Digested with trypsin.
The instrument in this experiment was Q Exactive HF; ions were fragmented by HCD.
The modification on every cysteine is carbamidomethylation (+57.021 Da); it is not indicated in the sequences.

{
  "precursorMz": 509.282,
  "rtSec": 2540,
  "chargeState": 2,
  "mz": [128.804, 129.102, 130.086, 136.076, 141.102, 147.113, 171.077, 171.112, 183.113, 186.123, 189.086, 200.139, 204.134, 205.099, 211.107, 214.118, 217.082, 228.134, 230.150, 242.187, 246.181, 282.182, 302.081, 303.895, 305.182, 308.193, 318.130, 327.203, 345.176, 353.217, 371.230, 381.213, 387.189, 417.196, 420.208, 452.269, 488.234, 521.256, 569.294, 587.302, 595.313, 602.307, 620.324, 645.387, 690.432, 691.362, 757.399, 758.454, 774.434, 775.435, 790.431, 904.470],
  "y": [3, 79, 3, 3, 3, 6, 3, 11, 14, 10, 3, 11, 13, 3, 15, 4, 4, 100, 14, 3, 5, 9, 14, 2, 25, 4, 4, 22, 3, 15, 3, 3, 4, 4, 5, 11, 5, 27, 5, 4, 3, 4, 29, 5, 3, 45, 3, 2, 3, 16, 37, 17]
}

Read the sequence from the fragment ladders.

From precursor m/z 509.282 and charge 2+, the neutral mass comes to 1016.549 Da.

y series, read from the C-terminus, starting from water plus a proton (19.018):
y2 204.134: +185.116 = a gap that could be G + K
y3 305.182: +101.048 = T
y4 420.208: +115.026 = D
y5 521.256: +101.048 = T
y6 620.324: +99.068 = V
y7 691.362: +71.038 = A
y8 790.431: +99.069 = V
y9 904.470: +114.039 = N
From the last y ion up to MH+: 113.09 = L/I

b ions, from the N-terminus, starting at a proton (1.007):
b2 228.134: +227.127 = a gap that could be A + R, or L/I + N, or Q + V
b3 327.203: +99.069 = V

These singly charged ions give only part of the sequence: LNVAVTDT[185.116 Da]. L = Leu or Ile.

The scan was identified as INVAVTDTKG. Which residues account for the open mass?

185.116 = KG (calculated 185.116)
Whole peptide: calculated 1016.550 Da, measured 1016.549.

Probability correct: 99%
What each peak is:
m/z 171.112: internal-VA
m/z 186.123: y2-H2O
m/z 189.086: internal-TD-CO
m/z 200.139: a2
m/z 204.134: y2
m/z 211.107: b2-NH3
m/z 214.118: internal-NV
m/z 217.082: internal-TD
m/z 228.134: b2
m/z 230.150: internal-TK
m/z 305.182: y3
m/z 318.130: internal-TDT
m/z 327.203: b3
m/z 345.176: internal-DTK
m/z 371.230: internal-VAVT
m/z 381.213: b4-NH3
m/z 387.189: internal-AVTD
m/z 417.196: internal-VTDT
m/z 420.208: y4
m/z 521.256: y5
m/z 620.324: y6
m/z 691.362: y7
m/z 790.431: y8
m/z 904.470: y9